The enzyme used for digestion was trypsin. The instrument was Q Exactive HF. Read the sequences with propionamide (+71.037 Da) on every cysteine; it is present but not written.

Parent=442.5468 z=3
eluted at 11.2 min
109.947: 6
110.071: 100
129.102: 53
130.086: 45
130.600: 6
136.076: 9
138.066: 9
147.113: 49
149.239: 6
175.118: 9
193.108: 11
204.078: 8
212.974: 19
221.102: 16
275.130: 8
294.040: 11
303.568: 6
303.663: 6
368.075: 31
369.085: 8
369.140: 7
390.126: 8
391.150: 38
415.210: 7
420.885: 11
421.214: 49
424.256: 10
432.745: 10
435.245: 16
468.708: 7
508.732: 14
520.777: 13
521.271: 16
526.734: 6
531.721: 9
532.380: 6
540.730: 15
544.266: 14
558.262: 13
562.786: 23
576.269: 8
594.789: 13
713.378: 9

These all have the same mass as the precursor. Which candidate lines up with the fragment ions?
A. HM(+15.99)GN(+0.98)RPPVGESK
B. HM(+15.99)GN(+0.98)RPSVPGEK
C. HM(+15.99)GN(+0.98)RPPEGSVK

C, HM(+15.99)GN(+0.98)RPPEGSVK. Count of matched b and y ions: 5 for A, 5 for B and 7 for C.

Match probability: 0.98
Peak annotations: {"imm(H)": 110.07, "y1-H2O": 129.10, "precursor-CH4SO³⁺": 421.21, "y1": 147.11, "y1-NH3": 130.09, "y11-CH4SO²⁺": 562.79, "b2-CH4SO": 221.10, "y10²⁺": 521.27, "y8²⁺": 435.25, "b10²⁺": 540.73, "y11²⁺": 594.79, "y7": 713.38, "b10-H2O²⁺": 531.72, "b8²⁺": 468.71}